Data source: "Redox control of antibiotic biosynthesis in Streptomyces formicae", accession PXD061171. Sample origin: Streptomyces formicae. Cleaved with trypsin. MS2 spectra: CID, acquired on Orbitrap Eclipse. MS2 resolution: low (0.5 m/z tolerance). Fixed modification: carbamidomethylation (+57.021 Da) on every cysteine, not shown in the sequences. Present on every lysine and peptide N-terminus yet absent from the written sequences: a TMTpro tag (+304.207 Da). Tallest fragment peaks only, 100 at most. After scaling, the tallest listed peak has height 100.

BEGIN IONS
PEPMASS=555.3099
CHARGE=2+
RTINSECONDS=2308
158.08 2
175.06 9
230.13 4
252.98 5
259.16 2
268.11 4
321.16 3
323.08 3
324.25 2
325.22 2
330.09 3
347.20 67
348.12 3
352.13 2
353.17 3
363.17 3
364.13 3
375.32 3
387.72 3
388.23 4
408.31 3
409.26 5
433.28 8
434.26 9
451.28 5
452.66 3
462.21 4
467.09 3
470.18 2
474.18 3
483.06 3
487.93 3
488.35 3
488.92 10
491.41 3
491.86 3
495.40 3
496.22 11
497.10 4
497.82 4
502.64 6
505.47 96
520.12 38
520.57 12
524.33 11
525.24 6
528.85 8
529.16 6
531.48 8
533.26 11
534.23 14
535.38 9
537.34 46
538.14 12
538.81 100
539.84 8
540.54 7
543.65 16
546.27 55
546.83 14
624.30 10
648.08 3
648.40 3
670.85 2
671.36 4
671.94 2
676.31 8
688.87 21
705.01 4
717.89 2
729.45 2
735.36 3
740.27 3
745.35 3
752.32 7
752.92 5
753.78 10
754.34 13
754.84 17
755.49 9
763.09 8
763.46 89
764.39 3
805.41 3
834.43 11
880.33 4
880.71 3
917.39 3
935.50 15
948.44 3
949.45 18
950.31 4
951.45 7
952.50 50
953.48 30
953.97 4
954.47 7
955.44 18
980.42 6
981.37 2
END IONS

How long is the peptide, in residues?
Number of residues: 7.

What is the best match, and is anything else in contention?
ETIDATR
Match confidence: confident

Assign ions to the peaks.
158.08: y1-17; 175.06: y1; 259.16: y2-17; 347.20: y3; 434.26: b1; 462.21: y4; 546.27: p-18^2; 648.40: b3; 676.31: y6; 745.35: b4-18; 763.46: b4; 764.39: b4 13C; 834.43: b5; 917.39: b6-18; 935.50: b6

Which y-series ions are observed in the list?
y1, y3, y4 and y6.

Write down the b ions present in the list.
b1, b3, b4, b5 and b6.

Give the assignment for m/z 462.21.
The ion at m/z 462.21 is y4, corresponding to the last 4 residues (DATR), charge 1+.

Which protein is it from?
Oligopeptide transport system permease protein OppB (KY5_5227, A0A291QFM6), residues 342 to 348.